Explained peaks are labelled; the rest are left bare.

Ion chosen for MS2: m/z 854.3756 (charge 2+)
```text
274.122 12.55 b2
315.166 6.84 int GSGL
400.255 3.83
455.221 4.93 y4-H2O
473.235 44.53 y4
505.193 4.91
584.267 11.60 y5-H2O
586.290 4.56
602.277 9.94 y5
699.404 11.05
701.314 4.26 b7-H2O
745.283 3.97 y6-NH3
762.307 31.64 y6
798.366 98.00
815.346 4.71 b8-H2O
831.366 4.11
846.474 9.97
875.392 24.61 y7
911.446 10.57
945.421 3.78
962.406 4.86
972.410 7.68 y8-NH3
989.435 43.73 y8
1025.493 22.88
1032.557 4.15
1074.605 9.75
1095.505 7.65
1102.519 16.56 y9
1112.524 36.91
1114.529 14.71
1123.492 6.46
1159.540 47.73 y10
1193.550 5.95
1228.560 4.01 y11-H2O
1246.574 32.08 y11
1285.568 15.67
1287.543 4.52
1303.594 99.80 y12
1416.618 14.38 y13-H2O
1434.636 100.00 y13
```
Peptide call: LC(+57.02)MGSGLNLC(+57.02)EPNN(+0.98)K
Reliability: possible
Alternative assignments: LC(+57.02)MGSGLNLC(+57.02)EPN(+0.98)NK (possible)
These differ only in where the modification sits.
Protein: Serotransferrin (TF, P02787); Residues: 516-530; Taxon: Homo sapiens

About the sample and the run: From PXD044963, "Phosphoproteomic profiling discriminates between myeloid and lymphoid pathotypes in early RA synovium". The sample under study is from Homo sapiens. Conditions of this sample: material: synovial tissue biopsy; clinical group: rheumatoid arthritis, myeloid pathotype; treatment: none (treatment-naive); extract: total proteome. The proteins had been digested by trypsin. Source instrument: Q Exactive.